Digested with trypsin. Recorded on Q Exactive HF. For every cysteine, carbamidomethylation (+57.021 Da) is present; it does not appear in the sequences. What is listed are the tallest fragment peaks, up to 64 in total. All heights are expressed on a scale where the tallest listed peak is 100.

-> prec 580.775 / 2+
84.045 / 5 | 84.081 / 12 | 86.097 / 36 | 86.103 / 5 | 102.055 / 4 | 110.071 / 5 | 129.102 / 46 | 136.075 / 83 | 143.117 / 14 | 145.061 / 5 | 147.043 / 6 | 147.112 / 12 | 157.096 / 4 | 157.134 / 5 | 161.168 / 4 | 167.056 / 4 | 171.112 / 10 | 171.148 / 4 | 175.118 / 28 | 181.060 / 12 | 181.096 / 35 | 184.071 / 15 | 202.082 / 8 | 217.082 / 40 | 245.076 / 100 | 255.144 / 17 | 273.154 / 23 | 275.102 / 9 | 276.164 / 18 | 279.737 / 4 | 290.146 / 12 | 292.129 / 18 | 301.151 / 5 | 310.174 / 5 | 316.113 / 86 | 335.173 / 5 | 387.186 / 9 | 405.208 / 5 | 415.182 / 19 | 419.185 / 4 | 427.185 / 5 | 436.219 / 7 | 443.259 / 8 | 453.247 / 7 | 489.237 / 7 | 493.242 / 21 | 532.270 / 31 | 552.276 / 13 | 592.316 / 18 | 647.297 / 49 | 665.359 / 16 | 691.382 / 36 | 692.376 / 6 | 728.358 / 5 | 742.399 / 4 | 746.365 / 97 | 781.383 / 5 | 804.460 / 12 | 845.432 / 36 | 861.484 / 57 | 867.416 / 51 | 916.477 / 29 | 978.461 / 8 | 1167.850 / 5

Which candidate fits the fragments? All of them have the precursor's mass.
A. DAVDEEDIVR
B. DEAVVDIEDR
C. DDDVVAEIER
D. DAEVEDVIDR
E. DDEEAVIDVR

B. The counts of b and y ions that match are 1 for A, 11 for B, 1 for C, 6 for D and 1 for E.

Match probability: 99%
Ions assigned: {"175.118": "y1", "290.146": "y2", "419.185": "y3", "532.270": "y4", "647.297": "y5", "746.365": "y6", "845.432": "y7", "916.477": "y8", "245.076": "b2", "316.113": "b3", "415.182": "b4", "728.358": "y6-H2O", "217.082": "a2", "387.186": "a4", "143.117": "int AV-CO", "171.112": "int AV", "84.045": "immonium E-H2O", "86.097": "immonium L/I", "102.055": "immonium E"}
Likely co-fragmented peptide: GSGVGIVVGTGMK [z=2] - b2 145.061, y1 147.112, b3 202.082, b4 301.151, y3 335.173, y4 436.219, y5 493.242, y7 691.382, y8 804.460, y9 861.484